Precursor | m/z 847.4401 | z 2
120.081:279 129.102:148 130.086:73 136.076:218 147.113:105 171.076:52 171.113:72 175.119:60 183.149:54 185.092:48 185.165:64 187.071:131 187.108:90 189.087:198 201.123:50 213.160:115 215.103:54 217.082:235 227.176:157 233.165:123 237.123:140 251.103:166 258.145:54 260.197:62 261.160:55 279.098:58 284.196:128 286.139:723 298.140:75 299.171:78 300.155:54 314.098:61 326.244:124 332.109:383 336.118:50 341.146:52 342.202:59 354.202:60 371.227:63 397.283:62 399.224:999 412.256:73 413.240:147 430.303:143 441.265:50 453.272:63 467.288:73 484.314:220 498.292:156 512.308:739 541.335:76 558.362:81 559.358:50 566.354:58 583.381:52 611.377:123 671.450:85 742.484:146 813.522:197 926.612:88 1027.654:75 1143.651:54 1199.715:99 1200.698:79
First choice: SEDYGDTLAAIQGLLK, 0.99
Modified residues: none
Matched intensity: 31%
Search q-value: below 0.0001
Source protein: Spectrin alpha chain, non-erythrocytic 1 (Sptan1, P16546)
Organism: Mus musculus
Precursor neutral mass: 1692.866 Da
Peptide ends: one end was not made by the enzyme
Assigned peaks: b3 332.109, b2 217.082, immonium Y 136.076, a2 189.087, y8 813.522, y1-H2O 129.102, y7 742.484, y4 430.303, GLL internal 284.196, y1 147.113, y9 926.612, y6 671.450, y5 558.362, IQG internal 299.171, y5-NH3 541.335, y10 1027.654, y1-NH3 130.086, IQGL internal 412.256, y2 260.197, b3-H2O 314.098, DYG internal 336.118

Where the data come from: Source species: Mus musculus. Sample conditions: material: kidney mitochondrial membranes; genotype: wild type; health: healthy; time: age 4-5 weeks. Enzyme: trypsin. How were the spectra acquired? On Q Exactive HF, using HCD.